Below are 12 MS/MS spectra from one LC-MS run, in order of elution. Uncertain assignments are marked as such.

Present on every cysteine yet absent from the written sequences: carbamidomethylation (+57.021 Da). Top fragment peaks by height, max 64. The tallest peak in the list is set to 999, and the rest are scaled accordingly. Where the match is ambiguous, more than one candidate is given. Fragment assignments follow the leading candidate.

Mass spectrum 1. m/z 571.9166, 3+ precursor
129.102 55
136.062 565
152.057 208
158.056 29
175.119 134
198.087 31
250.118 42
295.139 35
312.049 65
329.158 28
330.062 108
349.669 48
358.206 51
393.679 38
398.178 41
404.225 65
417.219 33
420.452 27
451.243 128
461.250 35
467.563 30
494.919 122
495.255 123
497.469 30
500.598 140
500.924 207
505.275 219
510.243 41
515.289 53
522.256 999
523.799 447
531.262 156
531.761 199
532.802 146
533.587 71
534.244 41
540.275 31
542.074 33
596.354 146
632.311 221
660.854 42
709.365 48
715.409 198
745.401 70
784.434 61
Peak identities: [(175.119, "y1"), (404.225, "y4"), (505.275, "y5"), (715.409, "y7"), (358.206, "y7^2"), (510.243, "y9^2"), (784.434, "y8-H3PO4"), (461.250, "y9-H3PO4^2"), (660.854, "y13-H3PO4^2"), (198.087, "b2-H3PO4"), (295.139, "b3-H3PO4")]
Best hit: QS[Phospho]PSSKHS[Phospho]PLTASAR
Match probability: 98%
Explained intensity: 16%; Organism: Homo sapiens; Order not shown by the fragments: Q1-K6, H7-S8, P9-L10, A12-A14

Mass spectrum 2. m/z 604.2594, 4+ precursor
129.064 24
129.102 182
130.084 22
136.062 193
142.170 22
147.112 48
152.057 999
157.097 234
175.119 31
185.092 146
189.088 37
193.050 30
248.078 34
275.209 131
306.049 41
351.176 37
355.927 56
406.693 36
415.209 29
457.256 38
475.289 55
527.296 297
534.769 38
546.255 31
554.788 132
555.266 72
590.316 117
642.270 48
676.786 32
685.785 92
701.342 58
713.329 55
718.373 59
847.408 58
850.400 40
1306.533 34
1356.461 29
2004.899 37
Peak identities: [(147.112, "y1"), (275.209, "y2"), (475.289, "y4"), (590.316, "y5"), (718.373, "y6"), (185.092, "b2"), (129.102, "y1-H2O"), (130.084, "y1-NH3"), (701.342, "y6-NH3"), (351.176, "y6-NH3^2"), (415.209, "y7-H2O^2"), (713.329, "y13-H3PO4^2"), (685.785, "b14-H3PO4^2"), (157.097, "a2")]
Best hit: SPMSTNSSVHTGS[Phospho]DVEQDAEKK
Match probability: 30%
Competing matches: SPMSTNSSVHT[Phospho]GSDVEQDAEKK (25%); SPMS[Phospho]TNSSVHTGSDVEQDAEKK (10%); SPMSTNS[Phospho]SVHTGSDVEQDAEKK (10%)

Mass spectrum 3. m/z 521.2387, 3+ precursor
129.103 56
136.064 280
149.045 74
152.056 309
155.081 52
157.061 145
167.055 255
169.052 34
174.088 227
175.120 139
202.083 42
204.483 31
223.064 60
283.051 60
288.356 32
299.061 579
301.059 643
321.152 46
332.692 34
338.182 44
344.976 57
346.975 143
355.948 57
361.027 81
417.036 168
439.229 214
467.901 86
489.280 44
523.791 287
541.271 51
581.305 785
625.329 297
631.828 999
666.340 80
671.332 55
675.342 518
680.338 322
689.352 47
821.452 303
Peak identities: [(175.120, "y1"), (338.182, "y2"), (439.229, "y3"), (625.329, "y5"), (821.452, "y7"), (489.280, "y8^2"), (202.083, "b2"), (321.152, "y2-NH3"), (523.791, "y9-H3PO4^2"), (581.305, "y10-H3PO4^2"), (631.828, "y11-H3PO4^2"), (675.342, "y12-H3PO4^2"), (174.088, "a2")]
Best hit: NSTDS[Phospho]RPVSVTYR
Match probability: 99%
Explained intensity: 51%; Organism: Homo sapiens; Order not shown by the fragments: N1-S2, T3-S5, P7-V8, S9-V10

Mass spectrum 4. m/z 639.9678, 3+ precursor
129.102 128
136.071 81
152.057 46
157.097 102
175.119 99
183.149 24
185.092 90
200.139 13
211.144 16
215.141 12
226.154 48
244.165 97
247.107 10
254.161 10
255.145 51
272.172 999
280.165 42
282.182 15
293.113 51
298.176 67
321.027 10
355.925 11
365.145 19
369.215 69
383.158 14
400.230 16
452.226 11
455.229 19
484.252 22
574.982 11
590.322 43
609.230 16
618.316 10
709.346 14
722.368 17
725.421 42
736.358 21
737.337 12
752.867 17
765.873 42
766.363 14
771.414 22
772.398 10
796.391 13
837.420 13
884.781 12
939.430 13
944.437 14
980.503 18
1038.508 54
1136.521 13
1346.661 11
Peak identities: [(175.119, "y1"), (272.172, "y2"), (484.252, "y4"), (185.092, "b2"), (298.176, "b3"), (369.215, "b4"), (939.430, "b10"), (1038.508, "b11"), (254.161, "y2-H2O"), (255.145, "y2-NH3"), (280.165, "b3-H2O"), (157.097, "a2"), (183.149, "int PL-CO"), (211.144, "int PL"), (282.182, "int PLA")]
Best hit: SPLAMSHASGVKTS[Phospho]PDPR
Match probability: 80%
Competing matches: SPLAMSHASGVKT[Phospho]SPDPR (20%)
Organism: Homo sapiens

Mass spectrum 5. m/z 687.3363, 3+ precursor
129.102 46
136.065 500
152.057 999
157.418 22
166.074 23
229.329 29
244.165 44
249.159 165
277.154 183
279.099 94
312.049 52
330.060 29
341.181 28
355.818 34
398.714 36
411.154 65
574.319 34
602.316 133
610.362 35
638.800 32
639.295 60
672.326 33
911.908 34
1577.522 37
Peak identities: [(244.165, "y2"), (602.316, "b6"), (398.714, "b8^2"), (129.102, "y1-H2O"), (610.362, "y6-H3PO4"), (672.326, "y13-H2O^2"), (341.181, "b7-H2O^2"), (574.319, "a6")]
Best hit: KVSSEAPPPSEAATPSLS[Phospho]PK
Match probability: 35%
Competing matches: KVSSEAPPPSEAAT[Phospho]PSLSPK (15%); KVSSEAPPPSEAATPS[Phospho]LSPK (10%)

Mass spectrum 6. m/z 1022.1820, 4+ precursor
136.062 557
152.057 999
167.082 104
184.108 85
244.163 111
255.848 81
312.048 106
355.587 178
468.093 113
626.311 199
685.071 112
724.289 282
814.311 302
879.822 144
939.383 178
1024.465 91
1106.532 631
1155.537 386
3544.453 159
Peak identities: [(244.163, "y2"), (724.289, "y6"), (939.383, "y8"), (1155.537, "y21^2"), (626.311, "y6-H3PO4"), (1106.532, "y21-H3PO4^2"), (814.311, "b14-H2O^2"), (879.822, "b15-H2O^2")]
Best hit: QMNENSVTHCSENNMPSSDLADEKVETVSQPSES[Phospho]PK
Match probability: 50%
Competing matches: QMNENSVTHCSENNMPSSDLADEKVETVSQPS[Phospho]ESPK (10%)

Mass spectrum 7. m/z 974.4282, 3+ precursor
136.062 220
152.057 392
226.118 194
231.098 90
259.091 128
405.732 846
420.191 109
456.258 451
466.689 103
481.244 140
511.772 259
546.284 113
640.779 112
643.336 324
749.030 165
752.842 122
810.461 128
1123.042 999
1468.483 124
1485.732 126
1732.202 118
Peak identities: [(456.258, "y4"), (810.461, "y7"), (405.732, "y7^2"), (511.772, "y9^2"), (481.244, "b5"), (546.284, "y10-H3PO4^2"), (643.336, "y12-H3PO4^2"), (226.118, "int PQ")]
Best hit: APSPQPGPGPICPDS[Phospho]PPS[Phospho]PDPTRPPSR
Match probability: 55%
Competing matches: APS[Phospho]PQPGPGPICPDSPPS[Phospho]PDPTRPPSR (5%)

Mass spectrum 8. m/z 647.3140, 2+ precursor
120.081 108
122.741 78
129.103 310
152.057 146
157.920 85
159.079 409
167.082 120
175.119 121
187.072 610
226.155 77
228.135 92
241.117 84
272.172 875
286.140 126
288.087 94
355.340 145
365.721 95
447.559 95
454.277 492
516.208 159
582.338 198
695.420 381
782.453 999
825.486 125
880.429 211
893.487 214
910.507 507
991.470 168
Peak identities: [(175.119, "y1"), (272.172, "y2"), (880.429, "y7"), (187.072, "b2"), (286.140, "b3"), (454.277, "y4-H3PO4"), (582.338, "y5-H3PO4"), (695.420, "y6-H3PO4"), (782.453, "y7-H3PO4"), (910.507, "y8-H3PO4"), (991.470, "y8-NH3"), (159.079, "a2"), (228.135, "int VQ")]
Best hit: DAVQSLQLS[Phospho]PR
Match probability: 99%
Explained intensity: 73%; Organism: Homo sapiens; Order not shown by the fragments: D1-A2, S5-S9

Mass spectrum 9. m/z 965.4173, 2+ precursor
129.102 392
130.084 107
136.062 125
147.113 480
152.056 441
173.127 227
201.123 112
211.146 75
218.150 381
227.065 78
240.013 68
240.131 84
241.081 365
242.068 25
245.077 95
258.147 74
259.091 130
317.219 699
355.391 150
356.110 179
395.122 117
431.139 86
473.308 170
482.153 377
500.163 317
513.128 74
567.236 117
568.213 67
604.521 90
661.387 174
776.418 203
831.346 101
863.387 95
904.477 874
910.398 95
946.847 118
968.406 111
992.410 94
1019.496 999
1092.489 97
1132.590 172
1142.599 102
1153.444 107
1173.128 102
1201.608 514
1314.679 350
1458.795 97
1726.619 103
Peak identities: [(147.113, "y1"), (218.150, "y2"), (317.219, "y3"), (473.308, "y5"), (661.387, "y7"), (776.418, "y8"), (904.477, "y10"), (1019.496, "y11"), (1132.590, "y12"), (259.091, "b2"), (431.139, "b4"), (129.102, "y1-H2O"), (130.084, "y1-NH3"), (201.123, "y2-NH3"), (1201.608, "y13-H3PO4"), (1314.679, "y14-H3PO4"), (241.081, "b2-H2O"), (356.110, "b3-H2O"), (500.163, "b5-H2O"), (227.065, "int ED-H2O"), (245.077, "int ED"), (258.147, "int GSL")]
Best hit: EEDGSLS[Phospho]LDGADSTGVVAK
Match probability: 99%
Explained intensity: 68%; Organism: Homo sapiens; Order not shown by the fragments: D3-G4, S5-S7, G10-A11, S13-T14, G15-V16

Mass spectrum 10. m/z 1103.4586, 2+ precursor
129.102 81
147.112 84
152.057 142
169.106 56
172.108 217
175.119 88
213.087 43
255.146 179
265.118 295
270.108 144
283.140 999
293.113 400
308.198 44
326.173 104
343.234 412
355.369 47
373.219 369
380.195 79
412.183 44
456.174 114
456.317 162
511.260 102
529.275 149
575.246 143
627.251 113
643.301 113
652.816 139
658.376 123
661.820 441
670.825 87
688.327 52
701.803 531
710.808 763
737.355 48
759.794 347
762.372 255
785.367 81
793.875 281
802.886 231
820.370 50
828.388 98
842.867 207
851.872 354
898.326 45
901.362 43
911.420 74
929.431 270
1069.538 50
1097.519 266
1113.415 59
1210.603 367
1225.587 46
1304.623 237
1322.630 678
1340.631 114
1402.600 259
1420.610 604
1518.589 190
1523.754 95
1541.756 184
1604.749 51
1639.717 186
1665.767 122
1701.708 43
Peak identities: [(175.119, "y1"), (373.219, "y3"), (627.251, "y5"), (1518.589, "y13"), (759.794, "y13^2"), (293.113, "b2"), (688.327, "b6"), (1210.603, "b11"), (529.275, "y5-H3PO4"), (898.326, "y8-H3PO4"), (1113.415, "y10-H3PO4"), (1420.610, "y13-H3PO4"), (710.808, "y13-H3PO4^2"), (851.872, "y16-H3PO4^2"), (265.118, "a2"), (283.140, "int PGQ"), (308.198, "int PPL"), (380.195, "int PGQP")]
Best hit: EYIPGQPPLSQS[Phospho]SDSS[Phospho]PTR
Match probability: 50%
Competing matches: EYIPGQPPLSQSS[Phospho]DSS[Phospho]PTR (20%); EYIPGQPPLS[Phospho]QSSDSS[Phospho]PTR (15%); EYIPGQPPLSQS[Phospho]SDS[Phospho]SPTR (10%)
Organism: Homo sapiens

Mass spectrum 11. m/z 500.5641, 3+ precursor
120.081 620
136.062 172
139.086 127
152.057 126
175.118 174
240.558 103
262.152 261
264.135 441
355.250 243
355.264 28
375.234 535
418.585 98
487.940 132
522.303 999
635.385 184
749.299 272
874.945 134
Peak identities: [(175.118, "y1"), (262.152, "y2"), (375.234, "y3"), (522.303, "y4"), (635.385, "y5"), (264.135, "b3-H3PO4"), (120.081, "Imm-F")]
Best hit: S[Phospho]PPEGDTTLFLSR
Match probability: 90%
Competing matches: SPPEGDT[Phospho]TLFLSR (5%)
Explained intensity: 69%; Organism: Homo sapiens; Order not shown by the fragments: S1-T8

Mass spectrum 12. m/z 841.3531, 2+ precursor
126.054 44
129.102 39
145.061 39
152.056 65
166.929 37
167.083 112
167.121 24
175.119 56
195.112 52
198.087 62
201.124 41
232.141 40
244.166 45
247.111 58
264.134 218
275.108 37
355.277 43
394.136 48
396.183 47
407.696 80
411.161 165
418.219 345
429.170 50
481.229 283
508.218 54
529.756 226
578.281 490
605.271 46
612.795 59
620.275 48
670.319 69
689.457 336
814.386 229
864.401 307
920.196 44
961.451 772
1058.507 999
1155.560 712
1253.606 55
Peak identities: [(175.119, "y1"), (232.141, "y2"), (418.219, "y3"), (620.275, "y5"), (864.401, "y7"), (961.451, "y8"), (481.229, "y8^2"), (1058.507, "y9"), (529.756, "y9^2"), (1155.560, "y10"), (578.281, "y10^2"), (145.061, "b2"), (612.795, "y11-H3PO4^2"), (429.170, "b5-H3PO4"), (195.112, "int PP")]
Best hit: SGTNS[Phospho]PPPPFSDWGR
Match probability: 95%
Explained intensity: 69%; Organism: Homo sapiens; Order not shown by the fragments: S1-G2, T3-S5, P9-F10, S11-D12

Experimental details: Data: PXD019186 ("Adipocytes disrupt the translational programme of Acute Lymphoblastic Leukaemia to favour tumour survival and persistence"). The analysed material came from Homo sapiens. Sample details: strain: Nalm-6; material: leukaemia cells isolated from co-culture; health: acute lymphoblastic leukaemia; medium: RPMI 1640 with 10% FBS; extract: phosphopeptides (TiO2 enrichment). enzyme=trypsin. Source instrument: Q Exactive.